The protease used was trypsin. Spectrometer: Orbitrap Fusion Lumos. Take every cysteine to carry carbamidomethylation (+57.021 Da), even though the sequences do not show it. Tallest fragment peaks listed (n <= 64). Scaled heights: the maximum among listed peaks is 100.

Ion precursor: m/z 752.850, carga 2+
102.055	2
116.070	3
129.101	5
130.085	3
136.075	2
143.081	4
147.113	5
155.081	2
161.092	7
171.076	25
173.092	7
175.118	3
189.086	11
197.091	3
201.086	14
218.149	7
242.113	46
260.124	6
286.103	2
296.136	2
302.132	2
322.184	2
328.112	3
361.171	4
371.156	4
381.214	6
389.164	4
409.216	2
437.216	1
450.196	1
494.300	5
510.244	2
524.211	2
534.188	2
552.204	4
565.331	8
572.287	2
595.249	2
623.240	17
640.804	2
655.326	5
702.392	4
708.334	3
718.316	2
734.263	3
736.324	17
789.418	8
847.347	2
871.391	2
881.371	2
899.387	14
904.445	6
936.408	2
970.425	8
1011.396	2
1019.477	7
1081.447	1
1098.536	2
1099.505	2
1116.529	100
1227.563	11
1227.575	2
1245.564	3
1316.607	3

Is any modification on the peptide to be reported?
No.

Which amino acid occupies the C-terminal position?
K = lysine.

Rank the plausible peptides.
STAEPDDSHALYAK
P(correct): 0.99

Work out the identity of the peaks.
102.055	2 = imm. E
116.070	3 = ?
129.101	5 = y1-18
130.085	3 = y1-17
136.075	2 = imm. Y
143.081	4 = ?
147.113	5 = y1
155.081	2 = internal TA-18
161.092	7 = a2
171.076	25 = b2-18
173.092	7 = internal TA
175.118	3 = ?
189.086	11 = b2
197.091	3 = ?
201.086	14 = internal AE
218.149	7 = y2
242.113	46 = b3-18
260.124	6 = b3
286.103	2 = ?
296.136	2 = internal SHA
302.132	2 = internal TAE
322.184	2 = internal HAL
328.112	3 = internal PDD
361.171	4 = a4
371.156	4 = b4-18
381.214	6 = y3
389.164	4 = b4
409.216	2 = internal SHAL
437.216	1 = ?
450.196	1 = ?
494.300	5 = y4
510.244	2 = y9^2+
524.211	2 = ?
534.188	2 = ?
552.204	4 = internal PDDSH
565.331	8 = y5
572.287	2 = ?
595.249	2 = ?
623.240	17 = internal PDDSHA
640.804	2 = ?
655.326	5 = ?
702.392	4 = y6
708.334	3 = ?
718.316	2 = ?
734.263	3 = ?
736.324	17 = ?
789.418	8 = y7
847.347	2 = ?
871.391	2 = ?
881.371	2 = ?
899.387	14 = ?
904.445	6 = y8
936.408	2 = ?
970.425	8 = ?
1011.396	2 = b10
1019.477	7 = y9
1081.447	1 = ?
1098.536	2 = y10-18
1099.505	2 = y10-17
1116.529	100 = y10
1227.563	11 = y11-18
1227.575	2 = ?
1245.564	3 = y11
1316.607	3 = y12